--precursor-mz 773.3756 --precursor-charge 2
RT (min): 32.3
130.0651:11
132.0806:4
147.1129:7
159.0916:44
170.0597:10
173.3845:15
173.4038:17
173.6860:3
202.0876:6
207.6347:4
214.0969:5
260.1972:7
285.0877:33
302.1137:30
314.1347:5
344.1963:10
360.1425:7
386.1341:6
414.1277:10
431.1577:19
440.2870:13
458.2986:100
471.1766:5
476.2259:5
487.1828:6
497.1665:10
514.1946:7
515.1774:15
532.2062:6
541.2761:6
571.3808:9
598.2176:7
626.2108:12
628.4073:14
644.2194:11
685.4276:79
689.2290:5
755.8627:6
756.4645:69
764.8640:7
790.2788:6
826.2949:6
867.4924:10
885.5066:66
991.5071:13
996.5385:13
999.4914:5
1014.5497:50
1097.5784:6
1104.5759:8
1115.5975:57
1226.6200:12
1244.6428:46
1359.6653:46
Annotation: y1 +K (147.1129), y2 +I (260.1972), y4 +PT (458.2986), y5 +L (571.3808), y6 +G (628.4073), y7 +G (685.4276), y8 +A (756.4645), y9 +E (885.5066), y10 +E (1014.5497), y11 +T (1115.5975), y12 +E (1244.6428), y13 +D (1359.6653), b2 +WD (302.1137), b3 +E (431.1577), b4 +T (532.2062), y4-H2O (440.2870), y9-H2O (867.4924), y10-H2O (996.5385), y11-H2O (1097.5784), y12-H2O (1226.6200), b4-H2O (514.1946), p-NH3++ (764.8640), int(ETE) (360.1425), imm W (159.0916)
Hits:
  WDETEEAGGLPTIK (confident, 99%)
PTMs: none
Formula: C68H104N16O25
Intensity explained: 73%
Taxon: Ferrimicrobium acidiphilum
Peptide ends: one end was not made by the enzyme
Order not shown by the fragments: P11-T12

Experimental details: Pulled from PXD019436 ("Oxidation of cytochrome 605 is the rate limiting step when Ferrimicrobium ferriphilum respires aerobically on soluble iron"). Sample from Ferrimicrobium acidiphilum DSM 19497. Sample conditions: run type: fraction series; strain: DSM 19497; material: cells; fraction: basic reverse phase fraction 05. The protease here was trypsin. Instrument: Orbitrap Fusion; fragmentation: HCD.